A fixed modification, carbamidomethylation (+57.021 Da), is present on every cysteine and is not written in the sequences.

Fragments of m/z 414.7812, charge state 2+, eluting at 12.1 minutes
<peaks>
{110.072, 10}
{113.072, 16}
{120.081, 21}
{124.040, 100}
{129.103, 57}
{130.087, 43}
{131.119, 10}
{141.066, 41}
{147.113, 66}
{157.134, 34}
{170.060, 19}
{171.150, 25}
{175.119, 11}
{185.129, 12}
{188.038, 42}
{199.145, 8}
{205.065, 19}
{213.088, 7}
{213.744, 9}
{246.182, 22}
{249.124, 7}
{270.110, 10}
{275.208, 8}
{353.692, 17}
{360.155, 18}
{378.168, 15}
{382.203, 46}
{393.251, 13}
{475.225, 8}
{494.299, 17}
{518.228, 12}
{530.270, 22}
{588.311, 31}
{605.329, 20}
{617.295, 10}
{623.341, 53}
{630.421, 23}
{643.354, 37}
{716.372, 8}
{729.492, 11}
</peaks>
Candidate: VVELIKK
Probability correct: 95%
Molecular formula: C39H73N9O10
Theoretical neutral mass: 827.5480 Da
Matched intensity: 25%
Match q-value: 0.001
Species: Danio rerio
Precursor neutral mass: 827.548 Da
Order taken from the database: E3-I5
Fragment annotation: 147.113: y(1), 275.208: y(2), 630.421: y(5), 729.492: y(6), 199.145: b(2), 129.103: y(1)-H2O, 130.087: y(1)-NH3, 171.150: a(2)

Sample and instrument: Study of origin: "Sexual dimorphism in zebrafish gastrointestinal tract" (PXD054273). This one is from Danio rerio. Sample details: material: gastrointestinal tract. The peptides come from proteins digested with trypsin. Precursors were fragmented using HCD; instrument: Q Exactive HF.